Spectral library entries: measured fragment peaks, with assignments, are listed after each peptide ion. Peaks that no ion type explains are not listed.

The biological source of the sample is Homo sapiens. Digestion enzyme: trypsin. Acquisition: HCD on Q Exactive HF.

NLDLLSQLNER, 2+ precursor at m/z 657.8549
101.072 21 imm Q
102.055 41 imm E
175.119 82 y1
200.140 96 a2
228.134 88 b2
343.161 60 b3
531.288 16 y4
746.378 100 y6
859.466 61 y7
972.549 40 y8
1087.577 89 y9
Assignment confidence: near certain

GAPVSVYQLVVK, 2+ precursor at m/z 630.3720
101.071 17 a2
129.066 7 b2
129.102 100 y1-H2O
130.086 25 y1-NH3
136.076 42 imm Y
147.113 39 y1
226.119 22 b3
246.181 11 y2
284.161 9 internal PVS
566.345 11 y10^2+
749.460 13 y6
935.555 53 y8
1034.608 22 y9
Assignment confidence: near certain

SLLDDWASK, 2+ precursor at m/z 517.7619
129.102 22 y1-H2O
130.086 9 y1-NH3
147.113 18 y1
159.091 15 imm W
173.128 100 a2
201.123 27 b2
234.147 8 y2
305.182 10 y3
491.263 9 y4
606.289 10 y5
721.314 22 y6
834.400 32 y7
Assignment confidence: near certain